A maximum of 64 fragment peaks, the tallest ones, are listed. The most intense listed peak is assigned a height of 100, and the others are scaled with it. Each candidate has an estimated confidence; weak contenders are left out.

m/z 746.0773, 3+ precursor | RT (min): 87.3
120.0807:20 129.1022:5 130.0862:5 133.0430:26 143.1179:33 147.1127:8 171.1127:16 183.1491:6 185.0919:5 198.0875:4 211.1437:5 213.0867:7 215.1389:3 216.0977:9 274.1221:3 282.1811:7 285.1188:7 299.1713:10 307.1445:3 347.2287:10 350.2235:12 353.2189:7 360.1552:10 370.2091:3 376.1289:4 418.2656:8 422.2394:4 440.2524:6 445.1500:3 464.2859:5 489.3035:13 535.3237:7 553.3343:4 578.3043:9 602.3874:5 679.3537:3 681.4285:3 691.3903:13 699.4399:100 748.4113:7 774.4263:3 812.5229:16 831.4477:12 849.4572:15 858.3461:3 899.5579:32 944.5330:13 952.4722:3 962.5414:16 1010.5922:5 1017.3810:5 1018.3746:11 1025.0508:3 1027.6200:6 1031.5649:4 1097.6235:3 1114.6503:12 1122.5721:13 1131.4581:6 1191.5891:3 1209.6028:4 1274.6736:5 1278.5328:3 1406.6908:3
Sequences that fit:
#1 AVQAAHLGTLC[Carbamidomethyl]SQSLPLAASLK - 0.99
Precursor error: +2.5 ppm; Explained intensity: 82%; Cleavages seen: 18 of 21; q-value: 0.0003; Precursor neutral mass: 2235.210 Da; Residues whose order the peaks leave open: A1-V2, A5-H6, S20-L21
Annotated peaks:
699.4399  y7
143.1179  a2
899.5579  y9
133.0430  imm C(cam)
171.1127  b2
812.5229  y8
962.5414  b10
849.4572  b9
944.5330  b10-H2O
691.3903  b7
489.3035  y5
1122.5721  b11
1114.6503  y11
350.2235  y7++
831.4477  b9-H2O
299.1713  b3
347.2287  y3
216.0977  internal-SQ
578.3043  b6
147.1127  y1
418.2656  y4
282.1811  internal-PLA
748.4113  b8
353.2189  internal-PLAA
1027.6200  y10
440.2524  internal-PLAAS
183.1491  internal-LP-CO
129.1022  y1-H2O
130.0862  y1-NH3
1274.6736  y12
602.3874  y6
1010.5922  y10-NH3
211.1437  internal-LP
1209.6028  b12
553.3343  internal-PLAASL
198.0875  internal-SQ-H2O
376.1289  internal-C[Carbamidomethyl]SQ
1406.6908  b14-H2O
1025.0508  y20-NH3++
274.1221  internal-LC[Carbamidomethyl]
1097.6235  y11-NH3
370.2091  b4
1191.5891  b12-H2O
215.1389  internal-TL
681.4285  y7-H2O

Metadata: The proteins were cleaved with trypsin. The spectra come from Orbitrap Exploris 480, and fragmentation was by HCD.